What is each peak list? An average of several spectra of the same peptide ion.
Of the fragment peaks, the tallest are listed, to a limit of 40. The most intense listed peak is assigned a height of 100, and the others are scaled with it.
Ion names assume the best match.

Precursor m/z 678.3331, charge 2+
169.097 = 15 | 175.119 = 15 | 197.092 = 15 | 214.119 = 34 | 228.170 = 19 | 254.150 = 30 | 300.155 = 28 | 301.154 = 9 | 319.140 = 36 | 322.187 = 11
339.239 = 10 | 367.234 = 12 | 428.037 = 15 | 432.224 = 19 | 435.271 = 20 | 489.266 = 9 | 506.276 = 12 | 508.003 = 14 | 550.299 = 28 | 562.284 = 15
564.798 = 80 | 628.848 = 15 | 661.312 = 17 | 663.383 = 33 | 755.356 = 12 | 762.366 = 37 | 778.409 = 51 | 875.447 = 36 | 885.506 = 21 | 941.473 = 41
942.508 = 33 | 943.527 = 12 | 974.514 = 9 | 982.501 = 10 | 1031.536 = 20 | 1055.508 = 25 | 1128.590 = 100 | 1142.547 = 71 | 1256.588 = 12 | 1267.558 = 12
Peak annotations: 175.119 is y1, 197.092 is b2-NH3, 214.119 is b2, 301.154 is b3, 322.187 is y2, 435.271 is y3, 489.266 is internal IDLF, 550.299 is y4, 663.383 is y5, 778.409 is y6, 941.473 is y7, 1055.508 is y8, 1142.547 is y9, 1256.588 is y10
Putative peptide: VNSNYDIDLFR - very strong
Mods: none
Share of listed intensity explained: 37%
Bonds covered: 10 of 10
Protein: Alanine--tRNA ligase (alaS, P00957)
Protein positions: 251-261
Protein's organism: Escherichia coli

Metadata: In terms of species, the sample is from Escherichia coli. Fragmentation technique: HCD.